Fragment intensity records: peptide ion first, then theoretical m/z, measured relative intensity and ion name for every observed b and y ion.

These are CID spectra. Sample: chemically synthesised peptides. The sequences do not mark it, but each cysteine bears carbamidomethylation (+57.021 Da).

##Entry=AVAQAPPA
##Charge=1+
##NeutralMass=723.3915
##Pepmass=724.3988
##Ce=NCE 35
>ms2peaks
  [242.150,20] b3
  [284.160,999] y3
  [355.198,110] y4
  [370.208,20] b4
  [441.246,360] b5
  [483.256,30] y5
  [538.298,130] b6
  [554.293,60] y6
  [635.351,10] b7

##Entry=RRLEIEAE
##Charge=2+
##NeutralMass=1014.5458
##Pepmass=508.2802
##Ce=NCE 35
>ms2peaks
  [148.060,30] y1
  [219.098,90] y2
  [278.172,310] b4²⁺
  [313.210,30] b2
  [334.714,90] b5²⁺
  [348.140,10] y3
  [399.235,999] b6²⁺
  [426.294,80] b3
  [430.230,20] y7²⁺
  [434.754,360] b7²⁺
  [461.224,30] y4
  [555.336,40] b4
  [797.463,10] b6
  [859.452,10] y7

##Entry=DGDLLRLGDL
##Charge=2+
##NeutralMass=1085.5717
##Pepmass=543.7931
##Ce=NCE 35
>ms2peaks
  [173.056,40] b2
  [247.129,170] y2
  [288.083,340] b3
  [304.150,70] y3
  [343.713,20] y6²⁺
  [392.222,30] b7²⁺
  [400.255,50] y7²⁺
  [401.167,310] b4
  [417.234,460] y4
  [420.732,50] b8²⁺
  [457.769,80] y8²⁺
  [478.246,849] b9²⁺
  [486.280,190] y9²⁺
  [514.251,500] b5
  [573.336,999] y5
  [670.352,629] b6
  [686.420,799] y6
  [783.436,290] b7
  [799.504,240] y7
  [840.457,320] b8
  [914.531,50] y8
  [955.484,310] b9

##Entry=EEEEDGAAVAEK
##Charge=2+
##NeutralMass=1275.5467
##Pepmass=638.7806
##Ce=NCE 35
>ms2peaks
  [259.092,150] b2
  [276.155,100] y2
  [294.671,10] y6²⁺
  [323.182,10] y7²⁺
  [347.193,999] y3
  [388.135,30] b3
  [445.217,20] y9²⁺
  [446.261,450] y4
  [509.738,160] y10²⁺
  [517.178,799] b4
  [574.259,70] y11²⁺
  [588.335,200] y6
  [632.205,80] b5
  [645.357,430] y7
  [689.226,20] b6
  [760.384,669] y8
  [831.300,70] b8
  [889.426,360] y9
  [930.369,150] b9
  [1001.406,30] b10
  [1018.469,250] y10
  [1130.448,30] b11
  [1147.511,20] y11

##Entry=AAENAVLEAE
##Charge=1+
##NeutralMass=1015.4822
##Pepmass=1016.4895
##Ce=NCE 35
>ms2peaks
  [386.167,20] b4
  [457.204,30] b5
  [556.273,180] b6
  [560.293,100] y5
  [669.357,230] b7
  [798.399,589] b8
  [869.436,999] b9
  [874.415,30] y8
  [945.452,20] y9

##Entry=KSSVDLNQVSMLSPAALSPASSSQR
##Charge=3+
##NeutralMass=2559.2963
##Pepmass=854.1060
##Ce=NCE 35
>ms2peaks
  [366.685,30] y7²⁺
  [390.210,30] y3
  [402.235,10] b4
  [410.201,20] y8²⁺
  [477.242,40] y4
  [502.262,10] y10²⁺
  [517.262,20] b5
  [564.274,70] y5
  [586.307,500] y12²⁺
  [595.298,40] b11²⁺
  [629.823,110] y13²⁺
  [630.346,110] b6
  [635.311,30] y6
  [651.840,40] b12²⁺
  [686.365,140] y14²⁺
  [695.356,240] b13²⁺
  [732.363,999] y7
  [743.882,30] b14²⁺
  [744.389,40] b7
  [751.885,20] y15²⁺
  [779.401,110] b15²⁺
  [795.401,50] y16²⁺
  [814.919,180] b16²⁺
  [819.396,999] y8
  [844.935,80] y17²⁺
  [871.461,320] b17²⁺
  [872.447,80] b8
  [914.977,739] b18²⁺
  [932.480,320] y9
  [965.986,10] y19²⁺
  [971.516,70] b9
  [999.022,40] b20²⁺
  [1003.517,160] y10
  [1022.528,20] y20²⁺
  [1042.538,70] b21²⁺
  [1058.548,50] b10
  [1074.554,60] y11
  [1086.054,40] b22²⁺
  [1129.576,20] y22²⁺
  [1171.607,450] y12
  [1173.092,70] y23²⁺
  [1189.588,50] b11
  [1193.600,30] b24²⁺
  [1258.639,110] y13
  [1302.672,90] b12
  [1371.723,30] y14
  [1389.704,240] b13

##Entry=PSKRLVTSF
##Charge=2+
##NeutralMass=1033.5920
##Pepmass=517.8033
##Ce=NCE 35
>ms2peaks
  [166.086,184] y1
  [185.092,26] b2
  [235.148,26] b4²⁺
  [253.118,158] y2
  [291.690,26] b5²⁺
  [341.224,53] b6²⁺
  [354.166,105] y3
  [361.713,26] y6²⁺
  [391.748,315] b7²⁺
  [425.761,394] y7²⁺
  [435.264,999] b8²⁺
  [453.234,53] y4
  [469.288,210] b4
  [582.372,79] b5
  [681.441,473] b6
  [722.420,131] y6
  [782.488,79] b7
  [850.515,105] y7
  [869.520,158] b8
  [937.547,79] y8

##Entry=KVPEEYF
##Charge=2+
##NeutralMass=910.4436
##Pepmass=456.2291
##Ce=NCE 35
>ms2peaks
  [166.086,400] y1
  [227.637,20] b4²⁺
  [228.171,260] b2
  [325.223,30] b3
  [329.150,250] y2
  [373.690,120] b6²⁺
  [583.309,330] b5
  [587.235,50] y4
  [684.288,749] y5
  [746.372,999] b6

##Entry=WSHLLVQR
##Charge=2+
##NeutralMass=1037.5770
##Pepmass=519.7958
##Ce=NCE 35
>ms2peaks
  [175.119,30] y1
  [258.169,10] y4²⁺
  [274.119,30] b2
  [303.178,50] y2
  [383.240,999] y6²⁺
  [402.246,110] y3
  [411.178,110] b3
  [426.756,140] y7²⁺
  [515.330,190] y4
  [524.262,10] b4
  [628.414,190] y5
  [637.346,70] b5
  [736.414,30] b6
  [765.473,100] y6
  [852.505,40] y7
  [864.473,40] b7

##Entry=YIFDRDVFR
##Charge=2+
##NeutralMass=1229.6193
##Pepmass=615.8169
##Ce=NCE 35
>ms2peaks
  [175.119,70] y1
  [277.155,84] b2
  [322.187,84] y2
  [346.696,971] y5²⁺
  [348.179,14] b5²⁺
  [404.209,28] y6²⁺
  [405.693,28] b6²⁺
  [421.256,999] y3
  [424.223,28] b3
  [455.227,14] b7²⁺
  [477.743,113] y7²⁺
  [528.761,42] b8²⁺
  [534.285,42] y8²⁺
  [536.283,183] y4
  [539.250,84] b4
  [692.384,70] y5
  [695.351,56] b5
  [807.411,28] y6
  [810.378,943] b6
  [909.446,113] b7
  [1056.515,239] b8

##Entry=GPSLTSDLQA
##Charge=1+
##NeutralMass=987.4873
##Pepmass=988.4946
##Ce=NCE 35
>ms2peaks
  [355.198,20] b4
  [456.245,30] b5
  [533.257,40] y5
  [543.277,30] b6
  [634.304,60] y6
  [658.304,270] b7
  [747.388,60] y7
  [771.388,689] b8
  [834.420,40] y8
  [899.447,999] b9
  [931.473,90] y9

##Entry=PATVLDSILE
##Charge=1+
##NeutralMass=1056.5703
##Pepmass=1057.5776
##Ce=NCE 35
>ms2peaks
  [369.213,68] b4
  [482.297,159] b5
  [597.324,818] b6
  [684.356,250] b7
  [689.372,68] y6
  [797.440,704] b8
  [889.488,45] y8
  [910.524,999] b9